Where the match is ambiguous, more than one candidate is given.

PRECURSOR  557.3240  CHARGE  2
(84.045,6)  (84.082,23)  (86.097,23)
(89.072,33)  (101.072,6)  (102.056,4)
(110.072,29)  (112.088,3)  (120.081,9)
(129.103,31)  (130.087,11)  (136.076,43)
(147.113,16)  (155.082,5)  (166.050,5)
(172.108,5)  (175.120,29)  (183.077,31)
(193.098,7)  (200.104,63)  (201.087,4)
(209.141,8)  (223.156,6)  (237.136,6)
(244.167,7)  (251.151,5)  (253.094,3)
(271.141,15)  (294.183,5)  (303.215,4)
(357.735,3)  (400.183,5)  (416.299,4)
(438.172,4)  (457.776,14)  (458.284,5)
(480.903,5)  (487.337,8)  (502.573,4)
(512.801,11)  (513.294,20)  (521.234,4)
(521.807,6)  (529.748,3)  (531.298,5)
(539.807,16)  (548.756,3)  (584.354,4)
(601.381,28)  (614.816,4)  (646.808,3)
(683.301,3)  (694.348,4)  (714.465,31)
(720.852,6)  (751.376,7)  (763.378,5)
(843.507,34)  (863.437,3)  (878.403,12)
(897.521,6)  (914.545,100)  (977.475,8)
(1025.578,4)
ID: AQAELNALKR 99%
PTMs: none
Error: +2.9 ppm
Intensity explained: 60%
Backbone bonds with an ion: 9 of 9
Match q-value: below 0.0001
Measured neutral mass: 1112.633 Da
Assignments:
y8 914.545
b2 200.104
y7 843.507
y6 714.465
b2-NH3 183.077
y1 175.120
y5 601.381
imm. L/I 86.097
imm. K-NH3 84.082
y9-NH3^2 513.294
b3 271.141
y8^2 457.776
y9-H2O^2 512.801
y4 487.337
imm. Q 101.072
y9^2 521.807
imm. E-H2O 84.045
y8-NH3 897.521
a2 172.108
b4 400.183
y3 416.299
y9-NH3 1025.578
y2 303.215
internal-AE 201.087
imm. E 102.056
y5-NH3 584.354
y6^2 357.735
imm. R-NH3 112.088

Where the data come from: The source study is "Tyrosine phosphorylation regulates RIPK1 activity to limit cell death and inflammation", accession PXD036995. Sample species: Homo sapiens. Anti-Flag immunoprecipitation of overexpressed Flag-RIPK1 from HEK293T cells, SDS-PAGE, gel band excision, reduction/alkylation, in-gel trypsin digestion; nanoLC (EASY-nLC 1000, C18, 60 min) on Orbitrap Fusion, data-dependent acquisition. Conditions of this sample: strain: HEK293T; material: cells; genotype: overexpression of Flag-tagged human RIPK1; treatment: anti-Flag pull-down of Flag-RIPK1; extract: anti-Flag immunoprecipitate, in-gel tryptic digest. Proteins were digested with trypsin. The mass spectrometer used was Orbitrap Fusion, with HCD as the fragmentation method.